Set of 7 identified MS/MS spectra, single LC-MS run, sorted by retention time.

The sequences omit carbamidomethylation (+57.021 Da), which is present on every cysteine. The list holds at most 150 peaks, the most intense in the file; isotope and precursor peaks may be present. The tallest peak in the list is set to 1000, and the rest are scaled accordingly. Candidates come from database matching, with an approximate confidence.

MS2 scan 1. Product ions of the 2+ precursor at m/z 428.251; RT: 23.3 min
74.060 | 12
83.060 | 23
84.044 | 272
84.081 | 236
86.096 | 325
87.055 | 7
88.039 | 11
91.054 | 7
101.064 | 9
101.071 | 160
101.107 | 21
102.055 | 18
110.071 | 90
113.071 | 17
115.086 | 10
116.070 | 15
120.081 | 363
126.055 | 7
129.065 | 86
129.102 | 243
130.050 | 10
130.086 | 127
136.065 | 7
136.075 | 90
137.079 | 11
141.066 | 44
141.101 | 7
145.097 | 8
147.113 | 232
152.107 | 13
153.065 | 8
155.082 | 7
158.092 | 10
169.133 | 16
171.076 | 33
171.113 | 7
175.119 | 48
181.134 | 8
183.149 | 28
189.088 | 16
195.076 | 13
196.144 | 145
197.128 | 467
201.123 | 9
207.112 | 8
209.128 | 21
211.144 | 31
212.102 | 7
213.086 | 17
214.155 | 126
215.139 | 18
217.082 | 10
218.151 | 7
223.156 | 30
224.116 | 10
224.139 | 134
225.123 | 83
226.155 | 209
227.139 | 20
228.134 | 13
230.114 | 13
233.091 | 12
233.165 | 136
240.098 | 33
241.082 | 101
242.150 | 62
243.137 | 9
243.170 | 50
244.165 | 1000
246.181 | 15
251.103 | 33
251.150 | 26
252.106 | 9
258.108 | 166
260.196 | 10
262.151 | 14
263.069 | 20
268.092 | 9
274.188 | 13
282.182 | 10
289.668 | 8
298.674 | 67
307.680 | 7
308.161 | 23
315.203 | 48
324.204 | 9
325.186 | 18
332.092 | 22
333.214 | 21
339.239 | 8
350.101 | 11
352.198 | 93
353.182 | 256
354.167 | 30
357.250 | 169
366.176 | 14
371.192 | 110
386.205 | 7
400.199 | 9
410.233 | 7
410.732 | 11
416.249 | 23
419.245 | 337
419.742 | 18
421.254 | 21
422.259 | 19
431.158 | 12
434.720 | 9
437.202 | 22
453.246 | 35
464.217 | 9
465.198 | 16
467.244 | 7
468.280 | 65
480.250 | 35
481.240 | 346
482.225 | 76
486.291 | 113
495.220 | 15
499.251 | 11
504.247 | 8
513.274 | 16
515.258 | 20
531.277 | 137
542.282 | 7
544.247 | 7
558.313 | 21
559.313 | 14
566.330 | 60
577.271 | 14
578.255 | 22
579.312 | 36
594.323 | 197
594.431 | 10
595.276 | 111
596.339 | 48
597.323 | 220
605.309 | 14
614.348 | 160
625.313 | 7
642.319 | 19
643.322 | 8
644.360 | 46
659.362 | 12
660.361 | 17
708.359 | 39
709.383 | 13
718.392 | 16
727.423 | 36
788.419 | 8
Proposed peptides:
1) QLQELPK (very strong, 99%)
Protein's organism: Pisum sativum
Residues the ladder does not order: Q1-L2
Interpreted peaks:
y2	244.165
b4-18	481.240
precursor-18(2+)	419.245
Imm-L/I	86.096
Imm-E-18	84.044
b3-17	353.182
y1-18	129.102
Imm-K-17	84.081
y1	147.113
y5-17	597.323
y2-18	226.155
b5-18	594.323
y3	357.250
internal-QE	258.108
a1	101.071
y5	614.348
b2-18	224.139
y1-17	130.086
a2	214.155
y4	486.291
internal-LQE	371.192
b3-18	352.198
b2-17	225.123
b4-17	482.225
y5-18(2+)	298.674
y4-18	468.280
b2	242.150
y5-18	596.339
internal-QE-18	240.098
internal-LP	211.144
internal-LP-28	183.149
Imm-K	101.107
y2-17	227.139
Imm-E	102.055
b6	709.383
internal-QE-28	230.114
b4	499.251
y3-18	339.239
y5(2+)	307.680
Probably co-isolated: FIDM[Oxidation]SVK/2 at m/z 428.22, with y2 246.181, y3 333.214, y4 480.250, y5 595.276, y6 708.359

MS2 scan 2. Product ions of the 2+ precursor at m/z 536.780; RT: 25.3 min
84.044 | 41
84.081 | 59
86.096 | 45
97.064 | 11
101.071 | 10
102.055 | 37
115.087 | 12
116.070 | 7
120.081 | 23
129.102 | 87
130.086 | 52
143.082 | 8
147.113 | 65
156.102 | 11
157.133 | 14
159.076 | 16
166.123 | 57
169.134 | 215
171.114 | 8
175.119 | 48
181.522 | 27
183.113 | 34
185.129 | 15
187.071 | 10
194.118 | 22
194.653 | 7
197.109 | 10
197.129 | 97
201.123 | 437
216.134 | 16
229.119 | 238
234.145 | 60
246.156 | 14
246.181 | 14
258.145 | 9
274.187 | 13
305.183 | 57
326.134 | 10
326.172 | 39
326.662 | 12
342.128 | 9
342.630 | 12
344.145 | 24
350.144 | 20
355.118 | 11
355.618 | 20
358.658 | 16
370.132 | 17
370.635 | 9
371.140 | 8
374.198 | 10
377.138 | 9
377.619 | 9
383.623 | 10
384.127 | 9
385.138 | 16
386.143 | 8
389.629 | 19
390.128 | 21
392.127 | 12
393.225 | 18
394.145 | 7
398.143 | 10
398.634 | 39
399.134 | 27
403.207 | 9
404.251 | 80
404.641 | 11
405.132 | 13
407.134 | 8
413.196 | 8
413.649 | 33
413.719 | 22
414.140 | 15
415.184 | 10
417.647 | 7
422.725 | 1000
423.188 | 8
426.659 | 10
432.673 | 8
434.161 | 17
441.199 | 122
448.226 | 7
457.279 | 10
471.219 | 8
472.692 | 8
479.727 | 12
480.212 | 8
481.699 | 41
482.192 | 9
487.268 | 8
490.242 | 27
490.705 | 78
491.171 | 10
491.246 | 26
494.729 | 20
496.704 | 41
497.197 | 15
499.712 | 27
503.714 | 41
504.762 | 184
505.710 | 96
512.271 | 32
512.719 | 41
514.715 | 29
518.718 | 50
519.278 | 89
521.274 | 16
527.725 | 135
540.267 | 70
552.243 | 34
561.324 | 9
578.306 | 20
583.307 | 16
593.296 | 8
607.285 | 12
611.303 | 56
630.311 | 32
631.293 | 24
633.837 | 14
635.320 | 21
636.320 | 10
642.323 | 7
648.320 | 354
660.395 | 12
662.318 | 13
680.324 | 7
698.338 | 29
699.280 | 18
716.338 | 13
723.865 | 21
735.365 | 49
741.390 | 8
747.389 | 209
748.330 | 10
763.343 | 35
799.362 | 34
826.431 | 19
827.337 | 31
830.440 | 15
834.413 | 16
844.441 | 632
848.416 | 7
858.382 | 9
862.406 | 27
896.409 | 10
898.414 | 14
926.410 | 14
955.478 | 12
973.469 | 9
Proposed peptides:
1) VEPVEDVASK (very strong, 99%)
Protein's organism: Pisum sativum
Residues the ladder does not order: V1-E2
Interpreted peaks:
y8(2+)	422.725
y8	844.441
a2	201.123
y6	648.320
b2	229.119
internal-PV-28	169.134
y7	747.389
internal-PVED	441.199
internal-PV	197.129
y5	519.278
y1-18	129.102
y4	404.251
internal-PVEDV	540.267
y1	147.113
y2	234.145
Imm-K-17	84.081
y3	305.183
internal-PVEDVA	611.303
y1-17	130.086
Imm-E-18	84.044
b3	326.172
Imm-E	102.055
y6-18	630.311
internal-VED	344.145
y6-17	631.293
y8-18(2+)	413.719
y8-18	826.431
internal-AS	159.076
y2-18	216.134
y9-18	955.478
y7(2+)	374.198
internal-EDVA	415.184
internal-VED-18	326.134
internal-VAS	258.145
internal-VA	171.114

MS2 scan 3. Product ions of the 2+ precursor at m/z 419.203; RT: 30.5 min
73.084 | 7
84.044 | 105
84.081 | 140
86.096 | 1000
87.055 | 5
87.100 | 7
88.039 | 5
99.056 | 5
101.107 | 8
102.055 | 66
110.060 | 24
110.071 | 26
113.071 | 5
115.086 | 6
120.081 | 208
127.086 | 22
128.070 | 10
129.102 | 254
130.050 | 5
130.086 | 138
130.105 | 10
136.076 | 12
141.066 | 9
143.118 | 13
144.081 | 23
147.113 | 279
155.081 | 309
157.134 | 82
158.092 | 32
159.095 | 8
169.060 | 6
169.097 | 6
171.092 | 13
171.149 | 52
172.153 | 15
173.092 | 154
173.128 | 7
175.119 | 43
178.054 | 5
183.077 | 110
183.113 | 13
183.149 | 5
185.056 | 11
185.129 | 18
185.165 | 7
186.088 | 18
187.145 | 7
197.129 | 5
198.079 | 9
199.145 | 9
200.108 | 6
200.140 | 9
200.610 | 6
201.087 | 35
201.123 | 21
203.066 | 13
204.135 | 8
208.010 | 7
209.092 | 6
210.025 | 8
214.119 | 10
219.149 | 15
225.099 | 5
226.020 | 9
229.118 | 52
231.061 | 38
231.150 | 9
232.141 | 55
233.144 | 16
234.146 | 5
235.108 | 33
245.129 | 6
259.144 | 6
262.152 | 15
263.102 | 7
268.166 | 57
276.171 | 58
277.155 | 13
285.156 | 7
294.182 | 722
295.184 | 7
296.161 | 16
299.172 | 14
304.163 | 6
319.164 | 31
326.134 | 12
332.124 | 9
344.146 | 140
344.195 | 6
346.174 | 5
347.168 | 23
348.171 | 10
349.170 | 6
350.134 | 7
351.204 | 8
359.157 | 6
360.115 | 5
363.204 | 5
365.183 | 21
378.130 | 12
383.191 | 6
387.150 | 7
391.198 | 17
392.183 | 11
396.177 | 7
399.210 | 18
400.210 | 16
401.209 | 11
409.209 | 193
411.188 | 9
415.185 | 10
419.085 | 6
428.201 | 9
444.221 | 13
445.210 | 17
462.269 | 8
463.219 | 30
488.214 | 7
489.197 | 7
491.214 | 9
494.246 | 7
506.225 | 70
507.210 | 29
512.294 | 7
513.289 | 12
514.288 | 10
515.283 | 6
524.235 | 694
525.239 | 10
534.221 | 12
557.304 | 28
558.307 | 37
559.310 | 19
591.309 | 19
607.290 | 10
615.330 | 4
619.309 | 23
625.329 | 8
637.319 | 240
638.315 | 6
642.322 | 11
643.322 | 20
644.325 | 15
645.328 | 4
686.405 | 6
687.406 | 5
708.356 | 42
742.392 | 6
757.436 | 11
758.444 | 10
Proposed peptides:
1) EAIDDFK (very strong, 99%)
Residues the ladder does not order: none
Interpreted peaks:
Imm-L/I	86.096
y2	294.182
y4	524.235
y1	147.113
y1-18	129.102
y5	637.319
Imm-F	120.081
y3	409.209
a2	173.092
internal-IDD	344.146
Imm-K-17	84.081
y1-17	130.086
b2-18	183.077
Imm-E-18	84.044
internal-AI-28	157.134
y4-18	506.225
a1	102.055
y2-18	276.171
internal-ID	229.118
y6	708.356
internal-DD	231.061
b2	201.087
internal-DF-28	235.108
y5(2+)	319.164
y4-17	507.210
y5-18	619.309
internal-ID-28	201.123
internal-AI	185.129
y3-18	391.198
b3-18	296.161
internal-DD-28	203.066
y2-17	277.155
internal-DDF	378.130
y3-17	392.183
y1-18+i	130.105
y4+i	525.239
internal-AIDD	415.185
b4-18	411.188
internal-IDDF	491.214
Imm-K	101.107
Imm-L/I+i	87.100
internal-DF	263.102
y2+i	295.184
Imm-D	88.039

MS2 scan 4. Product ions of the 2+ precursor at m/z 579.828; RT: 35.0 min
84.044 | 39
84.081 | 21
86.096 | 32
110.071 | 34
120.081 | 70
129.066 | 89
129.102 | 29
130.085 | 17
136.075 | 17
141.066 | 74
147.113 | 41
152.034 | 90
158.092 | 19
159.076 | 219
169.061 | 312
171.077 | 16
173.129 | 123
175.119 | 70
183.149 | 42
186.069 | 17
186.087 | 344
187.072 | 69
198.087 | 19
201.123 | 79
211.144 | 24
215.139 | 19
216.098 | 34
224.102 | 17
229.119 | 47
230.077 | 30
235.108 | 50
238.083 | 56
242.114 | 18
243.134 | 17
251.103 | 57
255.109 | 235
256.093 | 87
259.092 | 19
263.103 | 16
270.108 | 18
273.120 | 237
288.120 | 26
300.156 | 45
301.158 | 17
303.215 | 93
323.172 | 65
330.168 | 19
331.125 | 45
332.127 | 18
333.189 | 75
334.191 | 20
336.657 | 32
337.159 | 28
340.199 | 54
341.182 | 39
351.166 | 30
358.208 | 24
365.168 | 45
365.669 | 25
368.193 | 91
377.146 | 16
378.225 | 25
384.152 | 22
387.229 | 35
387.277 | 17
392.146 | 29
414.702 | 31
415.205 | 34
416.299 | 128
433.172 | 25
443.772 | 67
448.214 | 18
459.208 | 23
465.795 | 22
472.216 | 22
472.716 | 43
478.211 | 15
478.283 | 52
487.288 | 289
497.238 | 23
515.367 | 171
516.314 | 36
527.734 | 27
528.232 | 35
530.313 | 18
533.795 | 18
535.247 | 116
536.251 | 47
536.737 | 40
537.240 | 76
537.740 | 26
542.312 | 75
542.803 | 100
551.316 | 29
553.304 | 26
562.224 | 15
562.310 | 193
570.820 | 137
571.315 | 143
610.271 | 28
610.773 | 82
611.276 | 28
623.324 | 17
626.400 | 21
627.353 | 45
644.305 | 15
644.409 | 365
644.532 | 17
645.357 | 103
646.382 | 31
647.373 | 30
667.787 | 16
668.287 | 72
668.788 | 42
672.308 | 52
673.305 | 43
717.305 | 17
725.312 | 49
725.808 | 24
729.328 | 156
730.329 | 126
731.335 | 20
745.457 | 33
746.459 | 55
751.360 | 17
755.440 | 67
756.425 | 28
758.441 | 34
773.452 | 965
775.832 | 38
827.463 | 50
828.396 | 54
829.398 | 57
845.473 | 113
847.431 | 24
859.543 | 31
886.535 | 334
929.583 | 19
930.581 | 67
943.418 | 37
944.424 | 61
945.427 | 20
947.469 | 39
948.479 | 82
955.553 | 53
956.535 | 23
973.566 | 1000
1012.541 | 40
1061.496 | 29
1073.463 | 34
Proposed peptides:
1) GQSIEEVLRK (very strong, 99%)
Protein's organism: Pisum sativum
Residues the ladder does not order: none
Interpreted peaks:
y8	973.566
y6	773.452
y5	644.409
b2	186.087
y7	886.535
b2-17	169.061
y8(2+)	487.288
b3	273.120
b3-18	255.109
y4	515.367
precursor-17(2+)	571.315
precursor-18(2+)	570.820
y3	416.299
internal-SI-28	173.129
y9-17(2+)	542.803
y2	303.215
b4-18	368.193
b3-17	256.093
internal-SI	201.123
y9-18(2+)	542.312
y7(2+)	443.772
y6-18	755.440
y8-18	955.553
y8-18(2+)	478.283
internal-EV	229.119
y1	147.113
b9	1012.541
Imm-E-18	84.044
y6(2+)	387.229
internal-QS	216.098
Imm-L/I	86.096
y1-18	129.102
y9(2+)	551.316
y6-17	756.425
y6-18(2+)	378.225
y8-17	956.535
b5-18	497.238
internal-SIEE	459.208
y5-18	626.400
Imm-K-17	84.081
internal-EE	259.092
internal-IE-28	215.139
a2	158.092
internal-SIE	330.168
internal-QS-18	198.087
y1-17	130.085
internal-IE	243.134
Probably co-isolated: DATNDFEDVGHSDSAR/3 at m/z 579.24, with y1 175.119, b2 187.072, b3 288.120, y3 333.189, y4 448.214, y5 535.247, y6 672.308, y7 729.328, y8 828.396, y9 943.418

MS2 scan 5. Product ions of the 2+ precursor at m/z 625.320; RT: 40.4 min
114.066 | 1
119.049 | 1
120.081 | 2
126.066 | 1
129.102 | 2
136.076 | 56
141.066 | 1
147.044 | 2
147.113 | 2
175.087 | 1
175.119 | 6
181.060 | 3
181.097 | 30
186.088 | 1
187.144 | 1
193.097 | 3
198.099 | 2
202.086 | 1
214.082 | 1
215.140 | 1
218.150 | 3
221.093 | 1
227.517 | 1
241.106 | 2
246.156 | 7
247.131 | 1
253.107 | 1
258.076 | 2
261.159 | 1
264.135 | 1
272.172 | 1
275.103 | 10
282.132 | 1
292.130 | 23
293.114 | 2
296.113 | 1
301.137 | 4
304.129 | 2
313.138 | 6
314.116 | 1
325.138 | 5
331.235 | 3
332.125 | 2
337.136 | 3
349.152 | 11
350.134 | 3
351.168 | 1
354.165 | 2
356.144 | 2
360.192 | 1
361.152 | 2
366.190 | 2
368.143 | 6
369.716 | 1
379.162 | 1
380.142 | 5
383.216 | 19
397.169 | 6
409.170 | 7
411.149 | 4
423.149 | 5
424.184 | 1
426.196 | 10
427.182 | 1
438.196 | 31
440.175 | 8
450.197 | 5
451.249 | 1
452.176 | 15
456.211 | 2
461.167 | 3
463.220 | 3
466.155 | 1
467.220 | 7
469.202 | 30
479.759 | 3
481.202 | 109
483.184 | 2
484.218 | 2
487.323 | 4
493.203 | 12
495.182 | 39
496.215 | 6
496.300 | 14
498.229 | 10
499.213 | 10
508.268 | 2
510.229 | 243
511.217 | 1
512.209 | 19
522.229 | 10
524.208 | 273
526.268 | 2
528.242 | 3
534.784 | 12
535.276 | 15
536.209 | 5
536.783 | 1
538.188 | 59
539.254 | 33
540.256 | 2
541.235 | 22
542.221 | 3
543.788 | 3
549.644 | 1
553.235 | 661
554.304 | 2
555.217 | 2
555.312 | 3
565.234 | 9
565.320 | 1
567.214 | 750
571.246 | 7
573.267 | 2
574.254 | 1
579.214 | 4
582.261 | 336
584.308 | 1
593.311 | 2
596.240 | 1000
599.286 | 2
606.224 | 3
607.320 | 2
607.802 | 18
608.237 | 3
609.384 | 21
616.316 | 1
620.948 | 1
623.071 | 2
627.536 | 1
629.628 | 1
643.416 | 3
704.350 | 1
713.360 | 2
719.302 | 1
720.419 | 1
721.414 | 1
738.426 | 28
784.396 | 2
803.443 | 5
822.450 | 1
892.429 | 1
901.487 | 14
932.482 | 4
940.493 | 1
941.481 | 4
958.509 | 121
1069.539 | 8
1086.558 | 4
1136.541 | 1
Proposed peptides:
1) YQGYELIHAR (strong, 90%)
Protein's organism: Pisum sativum
Residues the ladder does not order: none
Interpreted peaks:
y8	958.509
Imm-Y	136.076
y6	738.426
b2	292.130
y5	609.384
y3	383.216
y9-17(2+)	535.276
y7	901.487
y4	496.300
y9-18(2+)	534.784
b3	349.152
b2-17	275.103
y9-17	1069.539
y2	246.156
y1	175.119
y8-17	941.481
y9(2+)	543.788
y8(2+)	479.759
y3-17	366.190
b3-17	332.125
y6-18	720.419
y8-18	940.493
a2	264.135
precursor-18(2+)	616.316
y6(2+)	369.716
y7(2+)	451.249
Probably co-isolated: LGM[Oxidation]ECGVGVIAK/2 at m/z 625.32, with y1 147.113, y2 218.150, y3 331.235, y5 487.323, y7 643.416, y8 803.443, y11 1136.541

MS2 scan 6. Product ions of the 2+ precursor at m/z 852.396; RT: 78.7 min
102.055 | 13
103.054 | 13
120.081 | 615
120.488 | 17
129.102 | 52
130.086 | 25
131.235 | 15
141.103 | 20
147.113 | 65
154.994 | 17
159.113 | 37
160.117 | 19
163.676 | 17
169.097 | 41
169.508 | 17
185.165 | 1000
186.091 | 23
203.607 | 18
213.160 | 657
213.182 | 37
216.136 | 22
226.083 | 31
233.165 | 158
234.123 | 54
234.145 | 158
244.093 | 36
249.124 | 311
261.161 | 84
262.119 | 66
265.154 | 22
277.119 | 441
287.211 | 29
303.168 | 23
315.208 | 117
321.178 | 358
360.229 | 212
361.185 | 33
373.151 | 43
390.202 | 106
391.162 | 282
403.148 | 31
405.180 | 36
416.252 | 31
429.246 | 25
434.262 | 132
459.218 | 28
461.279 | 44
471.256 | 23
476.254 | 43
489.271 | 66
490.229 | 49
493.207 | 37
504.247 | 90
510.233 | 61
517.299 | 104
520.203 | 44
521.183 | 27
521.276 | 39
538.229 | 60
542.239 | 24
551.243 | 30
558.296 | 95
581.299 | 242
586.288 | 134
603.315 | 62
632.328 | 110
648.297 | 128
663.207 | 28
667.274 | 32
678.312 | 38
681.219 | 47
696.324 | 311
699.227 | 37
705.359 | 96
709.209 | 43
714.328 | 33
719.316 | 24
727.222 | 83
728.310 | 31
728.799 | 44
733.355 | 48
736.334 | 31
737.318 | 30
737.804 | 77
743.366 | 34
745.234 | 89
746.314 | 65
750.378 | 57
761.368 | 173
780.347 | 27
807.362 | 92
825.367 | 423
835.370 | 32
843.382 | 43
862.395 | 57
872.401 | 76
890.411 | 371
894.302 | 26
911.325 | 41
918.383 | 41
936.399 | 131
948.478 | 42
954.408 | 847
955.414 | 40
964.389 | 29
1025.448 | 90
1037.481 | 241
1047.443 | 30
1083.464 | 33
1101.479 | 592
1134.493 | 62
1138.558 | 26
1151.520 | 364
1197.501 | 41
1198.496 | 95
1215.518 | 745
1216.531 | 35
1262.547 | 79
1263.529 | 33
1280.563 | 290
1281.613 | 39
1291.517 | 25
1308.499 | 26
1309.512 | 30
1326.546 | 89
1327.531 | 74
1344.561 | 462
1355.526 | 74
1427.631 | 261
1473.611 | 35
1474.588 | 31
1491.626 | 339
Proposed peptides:
1) VLFENFEEDM[Oxidation]LSSK (very strong, 99%)
Protein's organism: Pisum sativum
Residues the ladder does not order: V1-L2
Interpreted peaks:
a2	185.165
y8	954.408
y10	1215.518
b2	213.160
Imm-F	120.081
y9	1101.479
y11	1344.561
internal-FE	277.119
y7	825.367
y8-64	890.411
y10-64	1151.520
y3	321.178
y12	1491.626
y6	696.324
internal-FE-28	249.124
y11-64	1280.563
internal-FEN	391.162
y12-64	1427.631
y5	581.299
y9-64	1037.481
b3	360.229
y7-64	761.368
y2	234.145
internal-LF-28	233.165
b5-17	586.288
y4	434.262
y8-18	936.399
y6-64	632.328
internal-LFE	390.202
y5-64	517.299
y10-17	1198.496
y7-18	807.362
internal-LFEN	504.247
y11-18	1326.546
internal-LF	261.161
y12-17(2+)	737.804
y11-17	1327.531
internal-NF	262.119
b4	489.271
y12(2+)	746.314
y1	147.113
b5	603.315
internal-FENF	538.229
b7-17	862.395
b6	750.378
internal-NF-28	234.123
y1-18	129.102
b6-17	733.355
internal-ENFE	520.203
a4	461.279
internal-FEN-18	373.151
precursor-18(2+)	843.382
y10-18	1197.501
y8+i	955.414
y6-18	678.312
internal-EN	244.093
y12-18	1473.611
y10+i	1216.531
y9-18	1083.464
y4-18	416.252
internal-EN-18	226.083
y12-18(2+)	737.318
y9(2+)	551.243
y1-17	130.086
y9-18(2+)	542.239
b4-18	471.256
y3-18	303.168
y2-18	216.136
Imm-E	102.055

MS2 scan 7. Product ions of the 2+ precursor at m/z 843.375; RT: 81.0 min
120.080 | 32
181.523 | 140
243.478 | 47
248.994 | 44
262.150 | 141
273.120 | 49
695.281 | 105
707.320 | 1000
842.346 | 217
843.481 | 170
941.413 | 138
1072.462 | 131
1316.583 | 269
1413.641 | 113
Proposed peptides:
1) GQSPPFMVFACSDSR (strong, 90%)
Residues the ladder does not order: G1-S3, P5-F6, V8-F9, A10-D13, S14-R15
Interpreted peaks:
y12(2+)	707.320
y11	1316.583
y2	262.150
y8	941.413
y9	1072.462
y12	1413.641
y6	695.281
b3	273.120
Imm-F	120.080

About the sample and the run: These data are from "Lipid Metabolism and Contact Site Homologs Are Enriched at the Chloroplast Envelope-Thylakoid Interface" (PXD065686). This sample is of Lathyrus oleraceus origin. Experimental condition: material: chloroplast membrane fraction; extract: sucrose gradient membrane fraction, in-gel tryptic digest. Proteolysis was carried out with trypsin. MS instrument: Orbitrap Eclipse.